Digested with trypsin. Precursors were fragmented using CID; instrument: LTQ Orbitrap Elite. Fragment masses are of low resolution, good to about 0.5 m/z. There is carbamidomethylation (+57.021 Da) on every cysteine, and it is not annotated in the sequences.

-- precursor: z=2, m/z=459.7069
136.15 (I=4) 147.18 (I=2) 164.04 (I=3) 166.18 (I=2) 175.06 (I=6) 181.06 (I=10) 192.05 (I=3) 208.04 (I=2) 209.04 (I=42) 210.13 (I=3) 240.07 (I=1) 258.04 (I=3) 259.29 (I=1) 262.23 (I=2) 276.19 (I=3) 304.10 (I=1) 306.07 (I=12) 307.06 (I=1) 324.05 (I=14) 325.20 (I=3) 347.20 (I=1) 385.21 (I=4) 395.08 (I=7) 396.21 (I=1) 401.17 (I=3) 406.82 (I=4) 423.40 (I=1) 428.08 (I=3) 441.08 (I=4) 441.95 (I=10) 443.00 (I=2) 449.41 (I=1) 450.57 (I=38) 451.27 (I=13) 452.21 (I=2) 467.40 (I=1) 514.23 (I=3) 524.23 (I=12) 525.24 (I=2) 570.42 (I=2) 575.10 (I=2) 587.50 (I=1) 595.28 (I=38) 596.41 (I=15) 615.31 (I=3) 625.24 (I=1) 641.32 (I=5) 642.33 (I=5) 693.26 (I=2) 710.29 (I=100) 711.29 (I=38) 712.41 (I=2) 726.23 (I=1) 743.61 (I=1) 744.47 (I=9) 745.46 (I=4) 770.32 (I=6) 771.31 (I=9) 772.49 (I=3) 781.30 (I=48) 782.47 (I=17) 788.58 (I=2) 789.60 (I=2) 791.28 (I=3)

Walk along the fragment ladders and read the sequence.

A precursor at m/z 459.7069 with charge 2+ means a neutral mass of 917.399 Da.

y series (read from the C-terminus; start 19.018, water plus a proton):
y1 175.06: +156.04 = R
y ion 524.23: +349.17 = possibly W + Y
y ion 595.28: +71.05 = A
y ion 710.29: +115.01 = D
y ion 781.30: +71.01 = A
The gap from the last y ion to the whole peptide (MH+) is 137.11, which corresponds to H

b series, reading in from the N-terminus, initial value a proton (1.007):
b2 209.04: +208.03 = possibly A + H
b3 324.05: +115.01 = D
b4 395.08: +71.03 = A
b6 615.31: +220.23 = possibly G + Y
The last b ion falls 285.09 short of MH+ minus water, which corresponds to possibly E + R, or V + W

Between the cleavages of b 615.31 and y 175.06, by the precursor mass: 129.04 = E

The steps fix HADA[220.23]ER, where a mass stands for residues that they leave open.

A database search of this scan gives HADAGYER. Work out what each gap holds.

220.23 = GY (calculated 220.085)
The whole peptide comes to 917.399 Da, against 917.399 measured.

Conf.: high, 99%
Fragment annotation:
mz,ion
136.15,immonium Y
175.06,y1+
181.06,a2+
192.05,b2-NH3+
209.04,b2+
306.07,b3-H2O+
324.05,b3+
395.08,b4+
396.21,b4+ M+1
450.57,prec-H2O++
524.23,y4+
525.24,y4+ M+1
595.28,y5+
596.41,y5+ M+1
615.31,b6+
693.26,y6-NH3+
710.29,y6+
711.29,y6+ M+1
781.30,y7+
782.47,y7+ M+1